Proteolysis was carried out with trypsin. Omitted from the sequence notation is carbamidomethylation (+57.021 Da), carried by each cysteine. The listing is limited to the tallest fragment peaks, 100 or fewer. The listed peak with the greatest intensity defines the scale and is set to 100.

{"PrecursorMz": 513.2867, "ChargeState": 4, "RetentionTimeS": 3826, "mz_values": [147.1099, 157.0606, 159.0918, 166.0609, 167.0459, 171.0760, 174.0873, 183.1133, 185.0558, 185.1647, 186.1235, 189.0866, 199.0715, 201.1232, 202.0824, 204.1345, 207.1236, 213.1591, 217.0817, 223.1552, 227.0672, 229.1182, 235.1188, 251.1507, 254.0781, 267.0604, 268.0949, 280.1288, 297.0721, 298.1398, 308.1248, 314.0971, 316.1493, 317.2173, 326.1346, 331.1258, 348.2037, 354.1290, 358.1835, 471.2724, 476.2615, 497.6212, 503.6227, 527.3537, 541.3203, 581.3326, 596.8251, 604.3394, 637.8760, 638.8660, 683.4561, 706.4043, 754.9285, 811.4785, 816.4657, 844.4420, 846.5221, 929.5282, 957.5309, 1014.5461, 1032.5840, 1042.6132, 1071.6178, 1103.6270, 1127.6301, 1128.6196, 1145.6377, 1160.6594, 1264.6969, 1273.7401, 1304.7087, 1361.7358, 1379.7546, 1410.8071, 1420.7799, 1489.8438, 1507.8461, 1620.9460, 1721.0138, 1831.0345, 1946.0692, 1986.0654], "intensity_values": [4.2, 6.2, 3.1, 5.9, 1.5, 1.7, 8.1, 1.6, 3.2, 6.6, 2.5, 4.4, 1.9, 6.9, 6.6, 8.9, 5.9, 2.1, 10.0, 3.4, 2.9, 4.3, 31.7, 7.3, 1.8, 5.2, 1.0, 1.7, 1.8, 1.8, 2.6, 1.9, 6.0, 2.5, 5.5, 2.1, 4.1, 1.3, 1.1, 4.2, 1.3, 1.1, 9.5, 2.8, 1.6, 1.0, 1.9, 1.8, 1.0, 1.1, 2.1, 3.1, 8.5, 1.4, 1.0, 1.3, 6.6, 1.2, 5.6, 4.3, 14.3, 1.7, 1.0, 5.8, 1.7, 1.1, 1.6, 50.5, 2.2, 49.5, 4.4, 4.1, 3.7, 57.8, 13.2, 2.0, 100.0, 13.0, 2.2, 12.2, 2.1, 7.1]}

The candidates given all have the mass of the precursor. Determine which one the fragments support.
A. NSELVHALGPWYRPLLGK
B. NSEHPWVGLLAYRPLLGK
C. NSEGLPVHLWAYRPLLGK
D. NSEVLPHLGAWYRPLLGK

NSEVLPHLGAWYRPLLGK, candidate D.

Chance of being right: 99%
Peaks accounted for:
- y13+, 1507.85
- y12+, 1410.81
- y10+, 1160.66
- y11+, 1273.74
- int. PH, 235.12
- y8+, 1032.58
- y14+, 1620.95
- y16-H2O+, 1831.03
- int. SE, 217.08
- y2+, 204.13
- a2+, 174.09
- int. HL, 251.15
- int. EV-CO, 201.12
- b2+, 202.08
- int. VL-CO, 185.16
- y7+, 846.52
- int. SEV, 316.15
- int. PH-CO, 207.12
- y9+, 1103.63
- int. SE-CO, 189.09
- int. EV, 229.12
- y1+, 147.11
- int. LPH, 348.20
- int. HL-CO, 223.16
- b2-NH3+, 185.06
- immonium W, 159.09
- y5+, 527.35
- y2-H2O+, 186.12
- y3+, 317.22
- int. VL, 213.16
- y6+, 683.46
- b3+, 331.13
- int. SE-H2O, 199.07
- b3-NH3+, 314.10
- int. SEV-H2O, 298.14
- int. PHLGA, 476.26